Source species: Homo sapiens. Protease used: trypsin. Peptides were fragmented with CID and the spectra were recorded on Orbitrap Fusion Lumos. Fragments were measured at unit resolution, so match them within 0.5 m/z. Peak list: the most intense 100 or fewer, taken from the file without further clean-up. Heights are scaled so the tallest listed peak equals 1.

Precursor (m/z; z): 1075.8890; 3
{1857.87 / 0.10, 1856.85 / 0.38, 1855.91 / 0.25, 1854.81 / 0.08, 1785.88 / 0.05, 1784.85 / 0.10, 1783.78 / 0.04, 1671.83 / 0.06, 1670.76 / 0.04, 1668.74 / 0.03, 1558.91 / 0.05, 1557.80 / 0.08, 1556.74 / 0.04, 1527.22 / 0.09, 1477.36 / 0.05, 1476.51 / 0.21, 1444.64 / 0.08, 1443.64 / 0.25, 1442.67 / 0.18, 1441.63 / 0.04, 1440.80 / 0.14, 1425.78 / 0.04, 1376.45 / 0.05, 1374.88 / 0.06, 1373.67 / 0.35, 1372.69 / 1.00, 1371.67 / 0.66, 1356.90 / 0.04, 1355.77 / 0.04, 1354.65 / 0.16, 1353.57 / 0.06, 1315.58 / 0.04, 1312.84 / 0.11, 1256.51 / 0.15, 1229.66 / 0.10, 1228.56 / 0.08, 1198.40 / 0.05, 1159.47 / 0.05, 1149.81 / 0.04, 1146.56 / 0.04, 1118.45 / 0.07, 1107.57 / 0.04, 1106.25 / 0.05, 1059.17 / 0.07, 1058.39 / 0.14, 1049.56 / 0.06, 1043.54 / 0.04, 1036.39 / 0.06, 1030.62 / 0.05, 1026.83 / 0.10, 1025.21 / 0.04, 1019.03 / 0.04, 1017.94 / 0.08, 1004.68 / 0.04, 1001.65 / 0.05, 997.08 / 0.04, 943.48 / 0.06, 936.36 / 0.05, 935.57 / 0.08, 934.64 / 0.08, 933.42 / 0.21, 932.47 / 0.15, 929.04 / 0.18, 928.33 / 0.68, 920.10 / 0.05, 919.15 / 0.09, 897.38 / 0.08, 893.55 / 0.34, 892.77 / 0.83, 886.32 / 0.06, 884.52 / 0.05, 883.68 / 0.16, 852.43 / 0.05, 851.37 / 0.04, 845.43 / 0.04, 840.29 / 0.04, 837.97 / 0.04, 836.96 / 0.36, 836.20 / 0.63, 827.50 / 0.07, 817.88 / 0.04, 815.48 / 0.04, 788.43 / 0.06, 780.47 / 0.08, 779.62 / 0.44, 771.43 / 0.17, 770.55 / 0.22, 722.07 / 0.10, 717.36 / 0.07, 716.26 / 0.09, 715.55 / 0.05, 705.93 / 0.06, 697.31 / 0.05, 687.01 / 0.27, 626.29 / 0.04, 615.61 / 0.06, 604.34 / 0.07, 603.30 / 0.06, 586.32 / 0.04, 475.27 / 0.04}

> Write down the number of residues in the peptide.
The peptide is 31 residues long.

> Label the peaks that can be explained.
475.27 y4 | 603.30 y5 | 716.26 y6 | 722.07 y13++ | 770.55 b16-H2O++ or b8-H2O | 779.62 b16++ | 788.43 b8 | 815.48 y7 | 836.20 b17++ | 845.43 b9 | 883.68 b18-H2O++ | 892.77 b18++ | 919.15 b19-H2O++ | 928.33 b19++ | 932.47 b10 | 943.48 y8 | 1030.62 y9 | 1228.56 b13 | 1256.51 y11-H2O | 1315.58 b14 | 1353.57 y12-H2O | 1354.65 y12-NH3 | 1355.77 y12-NH3 M+1 | 1371.67 y12 | 1442.67 y13 | 1557.80 b16 | 1558.91 b16 M+1 | 1668.74 y15 | 1670.76 b17 | 1783.78 b18 | 1854.81 b19

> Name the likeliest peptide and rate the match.
(tmt)-GGAGTGGTGSPQASLEILAPEDSQVLQQATR (confidence 0.99)

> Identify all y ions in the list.
y4, y5, y6, y7, y8, y9, y12, y13 and y15.